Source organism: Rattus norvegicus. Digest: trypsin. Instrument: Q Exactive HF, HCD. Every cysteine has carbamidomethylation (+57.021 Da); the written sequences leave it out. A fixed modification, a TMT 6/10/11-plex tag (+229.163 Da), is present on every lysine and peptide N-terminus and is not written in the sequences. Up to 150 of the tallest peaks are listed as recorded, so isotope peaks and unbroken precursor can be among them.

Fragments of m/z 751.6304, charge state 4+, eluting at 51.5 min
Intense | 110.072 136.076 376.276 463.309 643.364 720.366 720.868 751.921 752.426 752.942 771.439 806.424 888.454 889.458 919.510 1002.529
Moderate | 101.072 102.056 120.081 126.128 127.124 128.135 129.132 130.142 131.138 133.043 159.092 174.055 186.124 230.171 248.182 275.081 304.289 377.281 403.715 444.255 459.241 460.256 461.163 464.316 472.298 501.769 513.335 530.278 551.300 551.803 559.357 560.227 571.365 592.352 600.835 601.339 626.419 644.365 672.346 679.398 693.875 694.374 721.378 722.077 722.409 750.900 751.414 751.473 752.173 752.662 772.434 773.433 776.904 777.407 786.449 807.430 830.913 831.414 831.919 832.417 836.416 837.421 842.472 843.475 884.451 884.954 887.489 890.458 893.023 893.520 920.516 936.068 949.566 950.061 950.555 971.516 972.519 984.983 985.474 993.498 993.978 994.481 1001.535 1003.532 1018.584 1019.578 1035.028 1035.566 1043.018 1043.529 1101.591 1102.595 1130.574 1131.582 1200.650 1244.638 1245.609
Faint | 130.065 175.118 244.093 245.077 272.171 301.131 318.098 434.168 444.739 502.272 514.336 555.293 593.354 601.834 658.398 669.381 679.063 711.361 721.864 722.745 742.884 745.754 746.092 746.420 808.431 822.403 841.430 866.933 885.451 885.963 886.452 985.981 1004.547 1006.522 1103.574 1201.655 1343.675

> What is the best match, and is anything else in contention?
1) LEVSDDLENVCNWVVDTCLHK: 0.99

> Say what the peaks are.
[(376.276, "y1"), (513.335, "y2"), (626.419, "y3"), (786.449, "y4"), (887.489, "y5"), (444.255, "y5 2+"), (1002.529, "y6"), (501.769, "y6 2+"), (1101.591, "y7"), (551.300, "y7 2+"), (1200.650, "y8"), (600.835, "y8 2+"), (693.875, "y9 2+"), (830.913, "y11 2+"), (472.298, "b2"), (571.365, "b3"), (658.398, "b4"), (773.433, "b5"), (888.454, "b6"), (1001.535, "b7"), (1130.574, "b8"), (1343.675, "b10"), (822.403, "y11-NH3 2+"), (461.163, "CNW internal"), (560.227, "VCNW internal"), (102.056, "imm. E"), (110.072, "imm. H"), (133.043, "imm. C(cam)"), (159.092, "imm. W"), (230.171, "tag ion"), (126.128, "reporter ion"), (127.124, "reporter ion"), (128.135, "reporter ion"), (129.132, "reporter ion"), (130.142, "reporter ion"), (131.138, "reporter ion"), (377.281, "y1 isotope"), (502.272, "y6 2+ isotope"), (514.336, "y2 isotope"), (551.803, "y7 2+ isotope"), (601.339, "y8 2+ isotope"), (694.374, "y9 2+ isotope"), (831.414, "y11 2+ isotope"), (831.919, "y11 2+ 2nd isotope"), (832.417, "y11 2+ 3rd isotope"), (889.458, "b6 isotope"), (890.458, "b6 2nd isotope"), (1003.532, "y6 isotope"), (1102.595, "y7 isotope"), (1131.582, "b8 isotope"), (1201.655, "y8 isotope")]

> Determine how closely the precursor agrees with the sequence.
The error is +1.4 ppm relative to the theoretical m/z of 751.6294.